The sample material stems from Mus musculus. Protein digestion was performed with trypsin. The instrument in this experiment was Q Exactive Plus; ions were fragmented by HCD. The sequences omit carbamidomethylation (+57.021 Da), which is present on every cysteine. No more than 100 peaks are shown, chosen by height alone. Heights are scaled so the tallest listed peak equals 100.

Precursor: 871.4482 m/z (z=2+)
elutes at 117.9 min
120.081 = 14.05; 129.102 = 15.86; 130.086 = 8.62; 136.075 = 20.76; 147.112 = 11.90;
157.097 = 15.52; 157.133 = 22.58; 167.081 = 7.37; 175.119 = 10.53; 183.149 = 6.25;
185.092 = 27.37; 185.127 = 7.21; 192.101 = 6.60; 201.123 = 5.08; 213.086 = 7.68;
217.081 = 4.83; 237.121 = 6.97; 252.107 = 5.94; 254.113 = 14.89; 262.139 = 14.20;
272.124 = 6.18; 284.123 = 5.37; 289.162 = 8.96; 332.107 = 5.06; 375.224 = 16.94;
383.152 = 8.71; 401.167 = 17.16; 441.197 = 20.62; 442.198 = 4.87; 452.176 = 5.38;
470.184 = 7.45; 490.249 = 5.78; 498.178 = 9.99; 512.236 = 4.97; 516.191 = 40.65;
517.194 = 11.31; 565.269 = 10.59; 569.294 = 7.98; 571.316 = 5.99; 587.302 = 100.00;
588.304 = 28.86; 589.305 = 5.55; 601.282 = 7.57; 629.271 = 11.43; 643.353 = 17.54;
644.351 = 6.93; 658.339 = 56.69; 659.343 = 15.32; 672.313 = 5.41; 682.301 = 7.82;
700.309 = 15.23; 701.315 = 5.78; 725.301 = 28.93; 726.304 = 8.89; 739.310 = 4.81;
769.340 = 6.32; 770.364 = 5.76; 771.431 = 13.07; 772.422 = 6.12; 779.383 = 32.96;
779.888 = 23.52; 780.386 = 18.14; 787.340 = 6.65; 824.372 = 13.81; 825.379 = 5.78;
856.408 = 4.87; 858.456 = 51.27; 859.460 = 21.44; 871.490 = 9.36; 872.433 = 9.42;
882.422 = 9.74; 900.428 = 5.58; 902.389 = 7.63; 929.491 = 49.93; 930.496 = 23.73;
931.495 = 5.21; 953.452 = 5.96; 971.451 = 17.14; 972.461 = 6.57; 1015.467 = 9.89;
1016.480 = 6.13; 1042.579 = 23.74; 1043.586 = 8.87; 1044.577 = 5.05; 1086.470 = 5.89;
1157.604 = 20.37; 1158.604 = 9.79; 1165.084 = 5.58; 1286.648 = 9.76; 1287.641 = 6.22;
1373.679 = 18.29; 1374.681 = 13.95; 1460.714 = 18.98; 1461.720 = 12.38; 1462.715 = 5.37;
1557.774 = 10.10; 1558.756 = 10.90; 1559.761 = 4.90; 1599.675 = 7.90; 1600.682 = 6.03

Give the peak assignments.
147.112 y1, 262.139 y2, 375.224 y3, 490.249 y4, 587.302 y5, 658.339 y6, 771.431 y7, 858.456 y8, 929.491 y9, 1042.579 y10, 1157.604 y11, 1286.648 y12, 1373.679 y13, 1460.714 y14, 1557.774 y15, 779.383 y15^2+, 185.127 b2, 700.309 b7, 129.102 y1-18, 130.086 y1-17, 569.294 y5-18, 682.301 b7-18, 953.452 b10-18, 157.133 a2, 157.097 internal PS-28, 167.081 internal PS-18, 185.092 internal PS, 201.123 internal SL, 213.086 internal PD, 217.081 internal SE, 254.113 internal PSS-18, 272.124 internal PSS, 284.123 internal APD, 332.107 internal SED, 401.167 internal PSSE, 441.197 internal PDLD, 516.191 internal PSSED, 442.198 internal PDLD M+1, 517.194 internal PSSED M+1, 588.304 y5 M+1, 589.305 y5 M+2, 659.343 y6 M+1, 701.315 b7 M+1, 779.888 y15^2+ M+1, 780.386 y15^2+ M+2, 859.460 y8 M+1, 930.496 y9 M+1, 931.495 y9 M+2, 1043.586 y10 M+1, 1158.604 y11 M+1, 1287.641 y12 M+1, 1374.681 y13 M+1, 1461.720 y14 M+1, 1462.715 y14 M+2

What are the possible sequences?
ALPSSEDLASLAPDLDK [secure]

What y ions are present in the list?
y1, y2, y3, y4, y5, y6, y7, y8, y9, y10, y11, y12, y13, y14 and y15.

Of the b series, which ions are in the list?
b2 and b7.

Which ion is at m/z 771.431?
It is y7 at m/z 771.431: the last 7 residues (LAPDLDK), charge 1+.

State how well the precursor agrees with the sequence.
The expected m/z is 871.4464, making the error +2.1 ppm.